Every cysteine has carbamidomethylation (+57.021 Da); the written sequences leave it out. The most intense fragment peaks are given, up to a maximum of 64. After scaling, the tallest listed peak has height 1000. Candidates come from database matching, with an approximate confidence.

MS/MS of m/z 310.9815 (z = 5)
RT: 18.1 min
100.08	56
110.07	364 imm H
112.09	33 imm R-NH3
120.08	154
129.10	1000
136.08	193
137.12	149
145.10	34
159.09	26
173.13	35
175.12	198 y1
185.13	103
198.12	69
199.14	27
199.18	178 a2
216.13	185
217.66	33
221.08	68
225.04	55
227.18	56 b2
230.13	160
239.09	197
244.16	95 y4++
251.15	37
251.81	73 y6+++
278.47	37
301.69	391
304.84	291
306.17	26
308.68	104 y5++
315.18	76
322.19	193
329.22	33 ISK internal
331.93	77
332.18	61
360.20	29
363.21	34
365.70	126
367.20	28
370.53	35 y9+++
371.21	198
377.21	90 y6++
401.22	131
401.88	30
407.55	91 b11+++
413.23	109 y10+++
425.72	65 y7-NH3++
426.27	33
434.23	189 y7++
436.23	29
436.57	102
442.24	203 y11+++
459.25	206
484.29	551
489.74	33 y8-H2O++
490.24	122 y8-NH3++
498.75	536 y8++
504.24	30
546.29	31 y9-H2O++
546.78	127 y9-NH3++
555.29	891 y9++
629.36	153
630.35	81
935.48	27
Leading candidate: IISKIENHEGVRR
Est. probability: 99%
PTMs: none; Formula: C66H115N23O20; Calculated mass: 1549.8689 Da; Precursor mass error: +1.4 ppm; Share of listed intensity explained: 40%; Cleavages seen: 10 of 12; Source protein: Pyruvate kinase PKM (PKM, P14618); Protein positions: 267-279; Organism: Homo sapiens; Measured neutral mass: 1549.871 Da

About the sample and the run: Sample: Homo sapiens. Experimental condition: extract: whole proteome; method: triplex SILAC (light/medium/heavy), basic reversed-phase fractionation, Q Exactive; silac mix: light DMSO, medium lenalidomide 1 uM, heavy lenalidomide 10 uM; fraction: 02. enzyme=trypsin. Note that fragmentation was by HCD.